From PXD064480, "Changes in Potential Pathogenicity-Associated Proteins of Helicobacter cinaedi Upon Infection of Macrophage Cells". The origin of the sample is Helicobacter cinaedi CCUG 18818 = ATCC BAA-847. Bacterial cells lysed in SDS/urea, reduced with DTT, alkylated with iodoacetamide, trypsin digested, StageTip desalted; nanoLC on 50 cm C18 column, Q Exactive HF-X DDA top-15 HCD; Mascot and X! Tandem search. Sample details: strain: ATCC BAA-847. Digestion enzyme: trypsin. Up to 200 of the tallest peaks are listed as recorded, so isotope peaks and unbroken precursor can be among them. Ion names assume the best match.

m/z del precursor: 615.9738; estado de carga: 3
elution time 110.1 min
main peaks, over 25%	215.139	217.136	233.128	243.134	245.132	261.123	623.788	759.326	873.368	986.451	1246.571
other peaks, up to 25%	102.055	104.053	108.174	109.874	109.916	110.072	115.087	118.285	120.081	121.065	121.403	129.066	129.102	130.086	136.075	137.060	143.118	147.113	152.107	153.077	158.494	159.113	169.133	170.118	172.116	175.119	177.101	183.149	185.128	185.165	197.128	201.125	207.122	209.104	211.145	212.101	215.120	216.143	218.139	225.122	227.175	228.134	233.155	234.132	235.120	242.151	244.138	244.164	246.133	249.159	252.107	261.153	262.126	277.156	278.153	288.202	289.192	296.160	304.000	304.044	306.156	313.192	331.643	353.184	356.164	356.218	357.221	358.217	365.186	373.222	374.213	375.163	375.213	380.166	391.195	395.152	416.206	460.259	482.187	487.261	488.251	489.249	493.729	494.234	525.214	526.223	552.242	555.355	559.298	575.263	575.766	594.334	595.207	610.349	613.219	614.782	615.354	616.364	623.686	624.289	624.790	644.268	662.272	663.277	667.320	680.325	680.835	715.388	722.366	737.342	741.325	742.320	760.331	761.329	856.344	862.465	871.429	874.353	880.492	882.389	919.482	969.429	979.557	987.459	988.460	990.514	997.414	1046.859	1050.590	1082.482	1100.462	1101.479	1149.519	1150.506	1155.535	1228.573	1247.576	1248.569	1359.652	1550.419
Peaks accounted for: E immonium 102.06 | M immonium 104.05 | H immonium 110.07 | y1-H2O 129.10 | y1-NH3 130.09 | Y immonium 136.08 | y1 147.11 | LP-CO internal 183.15 | PH-CO internal 207.12 | LP internal 211.15 | NP internal 212.10 | a2 215.14 | a2 isotope 216.14 | IM-CO internal 217.14 | IM-CO internal isotope 218.14 | b2-H2O 225.12 | LN internal 228.13 | PH internal 235.12 | b2 243.13 | b2 isotope 244.14 | IM internal 245.13 | IM internal isotope 246.13 | YL-CO internal 249.16 | y2-NH3 261.12 | y2-NH3 isotope 262.13 | YL internal 277.16 | y2 278.15 | y5++ 331.64 | b3 356.22 | b3 isotope 357.22 | IML internal 358.22 | y3 365.19 | y6++ 380.17 | YLN internal 391.20 | PHC(+57.02) internal 395.15 | b4 487.26 | PYLN internal 488.25 | y8++ 493.73 | y8++ isotope 494.23 | y4 525.21 | y9++ 575.26 | y9++ isotope 575.77 | PHC(+57.02)SM internal 613.22 | y10++ 623.79 | y10++ isotope 624.29 | y10++ 2nd isotope 624.79 | y5-H2O 644.27 | y5 662.27 | y5 isotope 663.28 | y11++ 680.33 | PYLNPH internal 722.37 | y12-NH3++ 737.34 | y6-H2O 741.33 | y6 759.33 | y6 isotope 760.33 | y6 2nd isotope 761.33 | y7-NH3 856.34 | y7 873.37 | y8-NH3 969.43 | y8 986.45 | y8 isotope 987.46 | y8 2nd isotope 988.46 | y9 1149.52 | y10-H2O 1228.57 | y10 1246.57 | y10 isotope 1247.58 | y10 2nd isotope 1248.57 | y11 1359.65
Candidates: {"LEIMLPYLNPHC(+57.02)SMK": 0.99}
Elemental formula: C82H132N20O22S3 | Precursor mass error: +0.5 ppm | Bonds covered: 13 of 14 | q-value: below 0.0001 | Protein match: Aminoacyl-histidine dipeptidase (pepD, A0AAI8QH35) | Location: 341-355 | Organism: Helicobacter cinaedi | Order taken from the database: L1-E2
Likely interfering peptide: ELAGFGVPWTR/2 at m/z 616.83, with y1 175.12 | y4 559.30 | y6 715.39 | y8 919.48 | y9 990.51